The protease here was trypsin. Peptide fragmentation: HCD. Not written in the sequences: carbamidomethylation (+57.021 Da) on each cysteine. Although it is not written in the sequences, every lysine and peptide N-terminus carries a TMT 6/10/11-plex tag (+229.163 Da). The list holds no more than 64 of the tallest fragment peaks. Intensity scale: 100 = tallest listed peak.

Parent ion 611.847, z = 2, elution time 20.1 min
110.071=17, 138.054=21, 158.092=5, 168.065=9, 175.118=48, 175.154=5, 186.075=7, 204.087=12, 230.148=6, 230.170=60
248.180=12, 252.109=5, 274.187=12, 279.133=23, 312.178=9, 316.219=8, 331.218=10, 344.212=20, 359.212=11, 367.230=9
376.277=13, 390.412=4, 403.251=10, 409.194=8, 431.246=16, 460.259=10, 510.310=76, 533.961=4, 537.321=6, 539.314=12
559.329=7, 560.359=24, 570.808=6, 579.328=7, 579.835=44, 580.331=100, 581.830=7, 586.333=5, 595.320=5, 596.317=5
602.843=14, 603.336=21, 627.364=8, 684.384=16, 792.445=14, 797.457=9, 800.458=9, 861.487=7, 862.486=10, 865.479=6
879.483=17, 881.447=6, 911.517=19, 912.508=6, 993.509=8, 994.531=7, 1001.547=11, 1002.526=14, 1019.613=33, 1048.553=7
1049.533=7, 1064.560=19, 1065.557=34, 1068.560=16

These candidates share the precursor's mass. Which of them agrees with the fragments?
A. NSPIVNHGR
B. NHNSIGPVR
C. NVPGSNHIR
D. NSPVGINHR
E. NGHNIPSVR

Answer: D

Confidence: 99%
Matched peaks: 110.071 = imm H; 158.092 = y1-NH3; 175.118 = y1; 230.170 = tag ion; 312.178 = y2; 316.219 = a1; 344.212 = b1; 367.230 = int(PVGI); 403.251 = a2; 409.194 = y3-NH3; 431.246 = b2; 539.314 = y4; 596.317 = y5; 602.843 = parent-H2O++; 603.336 = parent-NH3++; 627.364 = b4; 684.384 = b5; 792.445 = y7; 797.457 = b6; 879.483 = y8; 911.517 = b7